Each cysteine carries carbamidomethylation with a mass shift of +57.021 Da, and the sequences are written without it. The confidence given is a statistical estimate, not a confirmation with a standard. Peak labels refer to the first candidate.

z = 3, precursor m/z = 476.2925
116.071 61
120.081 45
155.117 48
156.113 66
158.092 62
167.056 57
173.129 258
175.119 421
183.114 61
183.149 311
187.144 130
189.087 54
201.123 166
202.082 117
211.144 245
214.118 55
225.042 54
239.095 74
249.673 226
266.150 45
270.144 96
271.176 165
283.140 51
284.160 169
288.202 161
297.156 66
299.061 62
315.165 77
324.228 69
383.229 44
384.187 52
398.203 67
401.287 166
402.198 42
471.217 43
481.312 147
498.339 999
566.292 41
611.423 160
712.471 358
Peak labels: 498.339 y4+, 175.119 y1+, 712.471 y6+, 183.149 int(LP-CO), 173.129 a2+, 211.144 int(LP), 249.673 y4++, 284.160 b3-H2O+, 201.123 b2+, 401.287 y3+, 271.176 y2-NH3+, 288.202 y2+, 611.423 y5+, 481.312 y4-NH3+, 202.082 int(NS), 315.165 int(TVN), 324.228 int(LPI), 297.156 int(TVN-H2O), 158.092 y1-NH3+, 183.114 b2-H2O+, 214.118 int(VN), 189.087 int(ST), 383.229 b4-H2O+, 402.198 int(STVN)
Likeliest peptide: ISTVNSLTLPILR
Probability correct: 0.99
Competing matches: none in contention
PTMs: none
Molecular formula: C64H115N17O19
Calculated mass: 1425.8555 Da
Mass error: +0.1 ppm
Bond coverage: 7 of 12
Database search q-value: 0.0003
Residues the ladder does not order: I1-S2, T3-L7

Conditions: Protein cleavage by trypsin. The method of fragmentation was HCD.